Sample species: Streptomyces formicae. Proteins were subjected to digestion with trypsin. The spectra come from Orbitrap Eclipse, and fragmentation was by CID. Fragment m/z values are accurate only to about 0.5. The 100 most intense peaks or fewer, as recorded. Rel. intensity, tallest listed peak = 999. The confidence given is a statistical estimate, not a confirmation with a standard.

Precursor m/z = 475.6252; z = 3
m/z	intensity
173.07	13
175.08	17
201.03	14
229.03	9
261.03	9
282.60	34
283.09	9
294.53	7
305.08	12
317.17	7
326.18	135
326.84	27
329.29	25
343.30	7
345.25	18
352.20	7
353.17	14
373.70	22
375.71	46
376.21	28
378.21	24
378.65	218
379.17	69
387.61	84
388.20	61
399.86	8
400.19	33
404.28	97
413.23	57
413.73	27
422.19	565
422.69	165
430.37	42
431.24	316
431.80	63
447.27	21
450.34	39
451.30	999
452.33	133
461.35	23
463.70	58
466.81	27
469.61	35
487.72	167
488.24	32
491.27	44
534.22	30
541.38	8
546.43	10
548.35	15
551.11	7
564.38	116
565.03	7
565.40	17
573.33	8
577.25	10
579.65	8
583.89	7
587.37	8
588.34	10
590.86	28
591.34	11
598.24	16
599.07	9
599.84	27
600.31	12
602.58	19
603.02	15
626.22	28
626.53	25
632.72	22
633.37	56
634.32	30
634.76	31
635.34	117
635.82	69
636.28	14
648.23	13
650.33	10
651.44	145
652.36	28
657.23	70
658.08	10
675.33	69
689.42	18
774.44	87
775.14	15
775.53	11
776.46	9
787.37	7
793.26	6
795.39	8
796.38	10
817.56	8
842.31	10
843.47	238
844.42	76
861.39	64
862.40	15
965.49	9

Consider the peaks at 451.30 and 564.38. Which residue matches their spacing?
Difference 113.08, in line with leucine or isoleucine (L/I) (residue mass 113.08).

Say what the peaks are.
451.30 y1, 564.38 y2, 651.44 y3, 326.18 y3^2, 375.71 y4^2, 491.27 b2, 675.33 b4, 774.44 b5, 387.61 b5^2, 861.39 b6, 431.24 b6^2, 487.72 b7^2, 633.37 y3-H2O, 378.65 b5-H2O^2, 843.47 b6-H2O, 422.19 b6-H2O^2, 452.33 y1+i, 634.32 y3-H2O+i, 652.36 y3+i, 844.42 b6-H2O+i, 862.40 b6+i

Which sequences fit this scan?
(+304.21)-DAPSVSLK(+304.21)
Match confidence: very high, 99%

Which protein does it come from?
Tellurium resistance protein TerA (KY5_0837c, A0A291Q2Z3), residues 234 to 241.

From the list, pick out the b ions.
b2, b4, b5, b6 and b7.